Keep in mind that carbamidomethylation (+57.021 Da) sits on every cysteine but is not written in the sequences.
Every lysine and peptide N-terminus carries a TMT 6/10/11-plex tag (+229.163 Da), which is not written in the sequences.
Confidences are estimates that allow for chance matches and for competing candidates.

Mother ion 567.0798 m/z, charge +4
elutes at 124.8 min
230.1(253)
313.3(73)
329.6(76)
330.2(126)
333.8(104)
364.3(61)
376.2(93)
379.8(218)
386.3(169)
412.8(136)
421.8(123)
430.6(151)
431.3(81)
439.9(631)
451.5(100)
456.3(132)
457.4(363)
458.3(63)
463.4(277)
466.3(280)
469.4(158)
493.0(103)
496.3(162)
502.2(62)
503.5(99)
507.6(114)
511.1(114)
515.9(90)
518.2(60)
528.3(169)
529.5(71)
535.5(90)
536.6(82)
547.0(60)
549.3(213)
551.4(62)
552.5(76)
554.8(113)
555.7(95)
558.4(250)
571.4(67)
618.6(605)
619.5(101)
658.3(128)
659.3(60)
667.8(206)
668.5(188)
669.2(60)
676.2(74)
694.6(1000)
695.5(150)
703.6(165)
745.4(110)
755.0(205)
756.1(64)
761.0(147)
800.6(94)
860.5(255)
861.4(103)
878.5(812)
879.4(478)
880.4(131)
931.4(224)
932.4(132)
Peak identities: 496.3 y4+, 333.8 y6++ +GI, 878.5 y8+ +PD, 439.9 y8++, 618.6 y9++ +K, 412.8 y9+++, 667.8 y10++ +V, 703.6 y11++ +A, 761.0 y12++ +D, 456.3 b2+ +LI, 571.4 b3+ +D, 658.3 b4+ +S, 745.4 b5+ +S, 860.5 b6+ +D, 931.4 b7+ +A, 515.9 b8++ +V, 694.6 b9++ +K, 800.6 b11++ +PD, 659.3 b4+ 13C, 861.4 b6+ 13C, 879.4 y8+ 13C, 932.4 b7+ 13C
Match: LIDSSDAVKPDGIAHIR, 99%
Modified residues: only the fixed ones | Theoretical neutral mass: 2264.2894 Da | Share of listed intensity explained: 52% | Bond coverage: 10 of 16 | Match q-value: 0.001 | Protein match: Collagen alpha-3(VI) chain (Col6a3, E9PWQ3) | Neutral mass: 2264.290 Da | Order taken from the database: L1-I2, P10-D11, G12-I13, A14-R17

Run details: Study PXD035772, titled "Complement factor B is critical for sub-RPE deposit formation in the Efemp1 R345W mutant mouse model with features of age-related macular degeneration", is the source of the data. Material from Mus musculus was analysed. Protease for the digest: trypsin. The spectra come from Orbitrap Fusion Lumos, and fragmentation was by CID. Fragment m/z values are accurate only to about 0.5.